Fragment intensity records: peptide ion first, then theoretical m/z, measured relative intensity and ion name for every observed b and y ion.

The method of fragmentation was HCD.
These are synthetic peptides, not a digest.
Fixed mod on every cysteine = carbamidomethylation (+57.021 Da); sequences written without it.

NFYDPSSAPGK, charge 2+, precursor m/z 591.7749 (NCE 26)
1068.500 [2] y10
921.431 [100] y9
882.363 [4] b8
758.368 [48] y8
643.341 [77] y7
546.288 [3] y6
540.209 [6] b4
534.753 [4] y10++
459.256 [3] y5
425.182 [20] b3
372.224 [4] y4
322.174 [6] y7++
301.187 [35] y3
262.119 [48] b2
204.134 [2] y2
147.113 [2] y1

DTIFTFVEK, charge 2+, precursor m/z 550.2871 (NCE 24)
883.492 [38] y7
770.408 [100] y6
623.340 [30] y5
578.282 [1] b5
522.292 [7] y4
492.774 [1] y8++
477.234 [3] b4
442.250 [20] y7++
385.708 [1] y6++
375.224 [3] y3
330.166 [12] b3
276.155 [3] y2
217.082 [28] b2
147.113 [2] y1

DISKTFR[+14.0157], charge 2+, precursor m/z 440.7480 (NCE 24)
652.378 [100] y5
565.346 [21] y4
545.293 [3] b5
437.251 [41] y3
383.235 [28] y6++
336.203 [6] y2
326.692 [72] y5++
316.150 [6] b3
283.176 [6] y4++
229.118 [22] b2
189.135 [5] y1

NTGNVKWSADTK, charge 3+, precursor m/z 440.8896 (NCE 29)
1048.542 [2] y9
835.431 [3] y7
707.336 [86] y6
614.326 [18] b6
603.809 [5] y11++
553.285 [10] y10++
524.775 [6] y9++
521.257 [100] y5
444.222 [2] b8++
434.225 [36] y4
418.219 [3] y7++
363.187 [23] y3
354.172 [4] y6++
307.666 [4] b6++
273.119 [58] b3
261.132 [3] y5++
248.160 [93] y2
147.113 [27] y1

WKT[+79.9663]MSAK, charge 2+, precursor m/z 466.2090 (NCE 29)
745.331 [89] y6
617.236 [60] y5
436.222 [92] y4
373.169 [31] y6++
315.182 [71] b2
305.182 [49] y3
218.150 [54] y2
147.113 [100] y1

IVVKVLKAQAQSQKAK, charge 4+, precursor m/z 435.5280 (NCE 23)
714.438 [6] y13++
652.476 [2] b6
650.391 [20] y12++
600.857 [6] y11++
561.336 [6] y5
544.315 [4] y10++
542.674 [59] y15+++
539.392 [1] b5
531.666 [2] b15+++
509.651 [100] y14+++
480.267 [8] y9++
476.628 [21] y13+++
474.303 [2] y4
444.749 [2] y8++
440.323 [1] b4
433.930 [5] y12+++
426.307 [1] b8++
393.592 [2] b11+++
380.719 [2] y7++
363.212 [1] y10+++
346.245 [2] y3
320.514 [3] y9+++
218.150 [1] y2
213.160 [18] b2
147.113 [2] y1

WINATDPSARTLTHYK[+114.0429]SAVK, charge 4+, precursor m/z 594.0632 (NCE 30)
1037.537 [7] y18++
985.498 [9] b16++
980.516 [14] y17++
946.510 [9] y7
944.997 [40] y16++
894.474 [27] y15++
836.960 [83] y14++
809.452 [11] y6
788.434 [7] y13++
729.722 [12] y19+++
714.367 [5] b13++
701.325 [3] b6
692.027 [39] y18+++
686.345 [27] b17+++
657.334 [4] b16+++
654.013 [23] y17+++
646.388 [5] y5
631.349 [2] y10++
630.334 [12] y16+++
596.651 [7] y15+++
586.298 [3] b5
558.309 [100] y14+++
524.283 [4] y8++
485.251 [2] b4
473.759 [6] y7++
414.214 [4] b3
404.250 [4] y4
300.171 [13] b2
147.113 [14] y1

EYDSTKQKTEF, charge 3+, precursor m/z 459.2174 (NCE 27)
780.425 [6] y6
652.330 [10] y5
623.801 [13] y10++
542.269 [100] y9++
541.262 [5] b9++
524.271 [10] y4
484.756 [53] y8++
441.240 [12] y7++
390.716 [6] y6++
166.086 [35] y1